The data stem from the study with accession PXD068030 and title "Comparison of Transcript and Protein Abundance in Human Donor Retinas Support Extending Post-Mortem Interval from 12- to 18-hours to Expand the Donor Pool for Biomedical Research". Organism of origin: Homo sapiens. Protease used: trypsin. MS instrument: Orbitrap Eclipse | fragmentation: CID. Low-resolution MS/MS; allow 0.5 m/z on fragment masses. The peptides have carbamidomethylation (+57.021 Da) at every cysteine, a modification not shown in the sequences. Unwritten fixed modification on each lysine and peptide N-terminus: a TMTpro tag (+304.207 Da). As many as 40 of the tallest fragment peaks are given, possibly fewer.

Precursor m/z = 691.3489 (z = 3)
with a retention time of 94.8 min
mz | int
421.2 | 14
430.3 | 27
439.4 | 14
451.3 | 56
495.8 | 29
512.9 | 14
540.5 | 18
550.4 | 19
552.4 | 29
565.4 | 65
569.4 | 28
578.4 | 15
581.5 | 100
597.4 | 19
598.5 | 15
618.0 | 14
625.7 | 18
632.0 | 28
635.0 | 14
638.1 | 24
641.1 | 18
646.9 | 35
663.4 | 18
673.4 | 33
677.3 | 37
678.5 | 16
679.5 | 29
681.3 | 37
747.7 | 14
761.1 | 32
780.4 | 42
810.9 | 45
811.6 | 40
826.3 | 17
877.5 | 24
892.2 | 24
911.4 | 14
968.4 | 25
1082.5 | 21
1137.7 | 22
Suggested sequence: FIPGSALNGMVEMMDR, 99%
PTMs: only the fixed ones; Molecular formula: C83[13C]7H147N21[15N]2O26S3; Calculated monoisotopic mass: 2071.0225 Da; Precursor mass error: +1.1 ppm; Bonds covered: 12 of 15; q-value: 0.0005
Annotated peaks: y(3) at 421.2 | y(4) at 552.4 | y(5) at 681.3 | y(6) at 780.4 | y(7) at 911.4 | y(8) at 968.4 | y(9) at 1082.5 | y(12) 2+ at 677.3 | y(15) 2+ at 810.9 | b(2) at 565.4 | b(6) at 877.5 | b(9) 2+ at 581.5 | b(10) 2+ at 646.9 | b(12) 2+ at 761.1 | b(13) 2+ at 826.3 | b(14) 2+ at 892.2